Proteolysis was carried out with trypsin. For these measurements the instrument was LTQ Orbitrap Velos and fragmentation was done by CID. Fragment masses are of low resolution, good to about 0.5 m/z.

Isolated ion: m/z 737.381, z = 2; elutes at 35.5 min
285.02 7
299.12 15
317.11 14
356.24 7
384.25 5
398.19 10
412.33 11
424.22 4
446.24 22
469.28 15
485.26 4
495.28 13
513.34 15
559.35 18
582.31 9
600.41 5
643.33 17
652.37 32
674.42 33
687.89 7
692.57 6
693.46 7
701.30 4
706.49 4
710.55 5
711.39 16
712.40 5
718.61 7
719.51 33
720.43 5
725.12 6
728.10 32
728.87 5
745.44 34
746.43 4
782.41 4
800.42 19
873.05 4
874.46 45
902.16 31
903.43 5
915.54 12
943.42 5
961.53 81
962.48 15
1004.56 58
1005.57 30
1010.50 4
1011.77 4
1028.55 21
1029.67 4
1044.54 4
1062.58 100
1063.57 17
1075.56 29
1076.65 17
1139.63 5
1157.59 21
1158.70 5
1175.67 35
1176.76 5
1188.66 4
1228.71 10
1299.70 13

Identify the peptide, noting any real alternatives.
VAQITSEADLEAAR [0.99]

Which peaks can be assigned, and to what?
317.11 = y3 | 446.24 = y4 | 559.35 = y5 | 674.42 = y6 | 745.44 = y7 | 874.46 = y8 | 961.53 = y9 | 1062.58 = y10 | 1175.67 = y11 | 652.37 = y12^2 | 687.89 = y13^2 | 299.12 = b3 | 412.33 = b4 | 513.34 = b5 | 600.41 = b6 | 800.42 = b8 | 915.54 = b9 | 1028.55 = b10 | 1157.59 = b11 | 1228.71 = b12 | 1299.70 = b13 | 943.42 = y9-H2O | 1044.54 = y10-H2O | 643.33 = y12-H2O^2 | 495.28 = b5-H2O | 582.31 = b6-H2O | 711.39 = b7-H2O | 782.41 = b8-H2O | 1010.50 = b10-H2O | 1139.63 = b11-H2O | 384.25 = a4 | 485.26 = a5 | 728.10 = p-H2O^2 | 746.43 = y7 M+1 | 962.48 = y9 M+1 | 1029.67 = b10 M+1 | 1063.57 = y10 M+1 | 1158.70 = b11 M+1 | 1176.76 = y11 M+1

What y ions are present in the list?
y3, y4, y5, y6, y7, y8, y9, y10, y11, y12 and y13.

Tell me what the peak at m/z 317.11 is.
The annotation at m/z 317.11 is y3, which stands for the last 3 residues (AAR), charge 1+.